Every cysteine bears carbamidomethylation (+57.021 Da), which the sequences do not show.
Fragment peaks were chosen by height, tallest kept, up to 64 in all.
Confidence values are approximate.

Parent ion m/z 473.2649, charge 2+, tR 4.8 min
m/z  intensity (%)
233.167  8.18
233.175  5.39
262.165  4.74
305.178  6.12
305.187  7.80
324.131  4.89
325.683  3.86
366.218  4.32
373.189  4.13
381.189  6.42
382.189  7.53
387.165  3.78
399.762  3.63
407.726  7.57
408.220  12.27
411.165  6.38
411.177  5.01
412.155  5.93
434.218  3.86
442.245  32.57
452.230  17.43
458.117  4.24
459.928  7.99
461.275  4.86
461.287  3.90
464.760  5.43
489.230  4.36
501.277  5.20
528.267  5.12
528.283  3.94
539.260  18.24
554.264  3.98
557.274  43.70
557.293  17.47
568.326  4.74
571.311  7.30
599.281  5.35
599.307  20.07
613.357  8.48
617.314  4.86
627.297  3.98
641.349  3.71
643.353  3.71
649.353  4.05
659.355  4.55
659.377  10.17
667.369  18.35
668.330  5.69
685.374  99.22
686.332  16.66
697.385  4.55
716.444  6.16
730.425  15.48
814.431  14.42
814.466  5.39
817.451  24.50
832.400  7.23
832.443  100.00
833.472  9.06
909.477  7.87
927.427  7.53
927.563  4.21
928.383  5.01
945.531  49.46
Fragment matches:
832.443 y7
685.374 y6
945.531 precursor
557.274 y5
442.245 y4
539.260 y5-18
452.230 int KDHA
814.431 y7-18
613.357 a5
233.167 a2
305.187 y3
381.189 int KDH
411.165 int DHAS
641.349 b5
Peptide candidates:
1. IFKDHASK, probability 99%
Modified residues: none
Precursor mass error: +7.7 ppm
Explained intensity: 54%
Bonds covered: 5 of 7
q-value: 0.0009
Observed mass: 944.515 Da
Order taken from the database: A6-K8

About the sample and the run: Sample species: Arabidopsis thaliana. The proteins were cleaved with trypsin. Instrument: timsTOF Pro, CID.